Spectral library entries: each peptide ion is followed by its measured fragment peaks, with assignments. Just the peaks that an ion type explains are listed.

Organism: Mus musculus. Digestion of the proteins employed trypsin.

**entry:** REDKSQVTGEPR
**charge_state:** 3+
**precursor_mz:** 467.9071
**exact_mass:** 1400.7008
Peak m/z | rel_int | assignment
112.087 | 4 | imm R-NH3
157.109 | 4 | y(1)-H2O
175.119 | 19 | y(1)
216.097 | 7 | SQ internal
254.160 | 4 | y(2)-H2O
255.145 | 19 | y(2)-NH3
272.172 | 100 | y(2)
286.150 | 5 | b(2)
299.650 | 18 | b(5)-H2O 2+
308.655 | 6 | b(5) 2+
363.679 | 4 | b(6)-H2O 2+
364.172 | 12 | b(6)-NH3 2+
372.684 | 6 | b(6) 2+
384.701 | 5 | y(7)-H2O 2+
401.176 | 33 | b(3)
413.215 | 4 | b(7)-H2O 2+
413.706 | 7 | b(7)-NH3 2+
422.219 | 4 | b(7) 2+
458.237 | 37 | y(4)
461.905 | 7 | p-H2O 3+
462.230 | 8 | p-NH3 3+
463.737 | 4 | b(8)-H2O 2+
529.274 | 18 | b(4)
541.274 | 4 | y(5)-H2O
556.774 | 4 | b(10)-H2O 2+
559.283 | 98 | y(5)
565.775 | 9 | b(10) 2+
616.304 | 4 | b(5)
658.351 | 38 | y(6)
716.372 | 4 | a(6)
744.366 | 13 | b(6)
769.378 | 6 | y(7)-NH3
786.412 | 4 | y(7)
873.435 | 4 | y(8)
//
Conf.: 0.99

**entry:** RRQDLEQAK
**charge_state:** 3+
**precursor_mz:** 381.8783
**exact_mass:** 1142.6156
Peak m/z | rel_int | assignment
101.071 | 14 | imm Q
102.055 | 10 | imm E
112.087 | 4 | imm R-NH3
129.102 | 100 | y(1)-H2O
130.086 | 51 | y(1)-NH3
147.113 | 43 | y(1)
218.150 | 10 | y(2)
278.650 | 53 | b(4) 2+
313.210 | 4 | b(2)
329.180 | 4 | y(3)-NH3
335.193 | 6 | b(5) 2+
346.210 | 4 | y(3)
371.190 | 5 | LEQ internal
376.200 | 6 | p-NH3 3+
391.198 | 4 | b(6)-NH3 2+
399.714 | 59 | b(6) 2+
455.227 | 7 | b(7)-NH3 2+
457.238 | 7 | y(4)-H2O
463.743 | 62 | b(7) 2+
475.251 | 5 | y(4)
485.264 | 29 | y(8)-H2O 2+
490.747 | 4 | b(8)-NH3 2+
499.258 | 9 | b(8) 2+
588.330 | 6 | y(5)
652.348 | 4 | b(5)-NH3
781.393 | 4 | b(6)-NH3
//
Conf.: 0.99

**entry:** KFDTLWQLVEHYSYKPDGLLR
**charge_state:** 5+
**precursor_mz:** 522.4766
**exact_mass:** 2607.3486
Peak m/z | rel_int | assignment
101.071 | 8 | imm Q
110.072 | 16 | imm H
120.081 | 16 | imm F
136.076 | 11 | imm Y
159.091 | 100 | imm W
175.119 | 8 | y(1)
185.164 | 9 | LV-CO internal
213.159 | 5 | LV internal
267.107 | 6 | EH internal
292.166 | 4 | YK internal
301.129 | 4 | HY internal
315.145 | 8 | WQ internal
335.697 | 28 | y(6) 2+
364.149 | 5 | FDT internal
391.192 | 8 | b(3)
430.171 | 4 | EHY internal
450.237 | 10 | y(11) 3+
458.308 | 27 | y(4)
474.236 | 10 | b(4)-H2O
492.244 | 15 | b(4)
524.791 | 5 | y(9) 2+
526.274 | 8 | y(13) 3+
526.609 | 9 | y(13) 3+ isotope
563.969 | 15 | y(14) 3+
573.336 | 12 | y(5)
577.337 | 11 | a(5)
587.316 | 16 | b(5)-H2O
605.328 | 29 | b(5)
670.388 | 69 | y(6)
674.855 | 13 | y(11) 2+
730.364 | 6 | y(12)-H2O 2+
739.372 | 12 | y(12) 2+
788.905 | 14 | y(13) 2+
791.409 | 5 | b(6)
798.483 | 7 | y(7)
845.451 | 8 | y(14) 2+
901.459 | 4 | b(7)-H2O
961.544 | 5 | y(8)
1048.581 | 10 | y(9)
1211.633 | 9 | y(10)
//
Conf.: 0.99

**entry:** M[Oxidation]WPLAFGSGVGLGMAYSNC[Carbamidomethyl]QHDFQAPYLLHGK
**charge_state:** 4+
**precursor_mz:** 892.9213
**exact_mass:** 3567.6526
Peak m/z | rel_int | assignment
101.071 | 18 | imm Q
104.053 | 47 | imm M
110.072 | 63 | imm H
120.081 | 98 | imm F
129.102 | 42 | y(1)-H2O
136.076 | 59 | imm Y
157.134 | 38 | LA-CO internal
159.091 | 42 | imm W
183.149 | 48 | PL-CO internal
185.128 | 40 | LA internal
204.134 | 25 | y(2)
211.145 | 44 | PL internal
228.134 | 20 | GLG internal
282.181 | 60 | PLA internal
306.126 | 57 | a(2)
334.122 | 37 | b(2)
341.193 | 93 | y(3)
454.279 | 37 | y(4)
567.358 | 18 | y(5)
615.299 | 30 | b(5)
762.367 | 22 | b(6)
768.398 | 18 | y(13)-H2O 2+
827.477 | 100 | y(7)
898.519 | 34 | y(8)
957.949 | 54 | y(16) 2+
963.436 | 30 | b(9)
1039.481 | 73 | y(17) 2+
1075.001 | 56 | y(18) 2+
1075.504 | 86 | y(18) 2+ isotope
1119.537 | 28 | b(11)
1140.520 | 23 | y(19) 2+
1160.526 | 19 | y(20)-NH3 2+
1169.038 | 70 | y(20) 2+
1173.631 | 32 | y(10)
1225.562 | 17 | y(21) 2+
1288.655 | 19 | y(11)
1289.655 | 26 | b(13)
1425.723 | 18 | y(12)
//
Conf.: 0.99

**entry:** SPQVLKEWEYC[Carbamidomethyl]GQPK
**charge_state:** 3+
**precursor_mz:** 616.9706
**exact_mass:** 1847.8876
Peak m/z | rel_int | assignment
101.071 | 33 | imm Q
102.055 | 11 | imm E
129.102 | 93 | y(1)-H2O
130.087 | 15 | y(1)-NH3
133.043 | 11 | imm C(cam)
136.076 | 100 | imm Y
147.113 | 39 | y(1)
157.097 | 47 | a(2)
159.091 | 30 | imm W
185.092 | 24 | b(2)
226.155 | 16 | y(2)-H2O
244.165 | 66 | y(2)
325.187 | 10 | PQV internal
412.218 | 13 | b(4)
429.249 | 18 | y(4)
587.957 | 14 | y(14) 3+
662.802 | 17 | y(10) 2+
719.343 | 12 | y(11) 2+
752.335 | 42 | y(6)
768.878 | 13 | y(12) 2+
823.903 | 10 | y(13)-H2O 2+
824.398 | 14 | y(13)-NH3 2+
832.910 | 9 | y(13) 2+
881.389 | 21 | y(7)
1067.454 | 23 | y(8)
1196.496 | 20 | y(9)
//
Conf.: 0.99

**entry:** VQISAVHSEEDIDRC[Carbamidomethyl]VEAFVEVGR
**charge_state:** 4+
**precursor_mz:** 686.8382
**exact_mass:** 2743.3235
Peak m/z | rel_int | assignment
110.072 | 36 | imm H
120.081 | 24 | imm F
159.076 | 5 | SA internal
175.119 | 9 | y(1)
183.112 | 11 | IS-H2O internal
200.139 | 6 | a(2)
201.123 | 9 | IS internal
211.108 | 34 | b(2)-NH3
228.134 | 79 | b(2)
254.149 | 18 | ISA-H2O internal
272.160 | 11 | ISA internal
331.208 | 19 | y(3)
395.204 | 9 | SAVH internal
460.252 | 21 | y(4)
559.321 | 15 | y(5)
661.336 | 21 | y(11) 2+
706.385 | 10 | y(6)
716.332 | 54 | y(18) 3+
749.353 | 10 | y(19) 3+
773.036 | 10 | y(20) 3+
775.391 | 34 | y(13) 2+
777.421 | 14 | y(7)
802.046 | 42 | y(21) 3+
832.909 | 10 | y(14) 2+
839.740 | 47 | y(22) 3+
897.427 | 14 | y(15) 2+
906.459 | 9 | y(8)
961.944 | 29 | y(16) 2+
996.472 | 6 | y(17)-H2O 2+
996.958 | 5 | y(17)-NH3 2+
1005.465 | 100 | y(17) 2+
1064.990 | 7 | y(18)-H2O 2+
1073.994 | 75 | y(18) 2+
1123.538 | 10 | y(19) 2+
1159.061 | 9 | y(20) 2+
1202.562 | 14 | y(21) 2+
//
Conf.: 0.99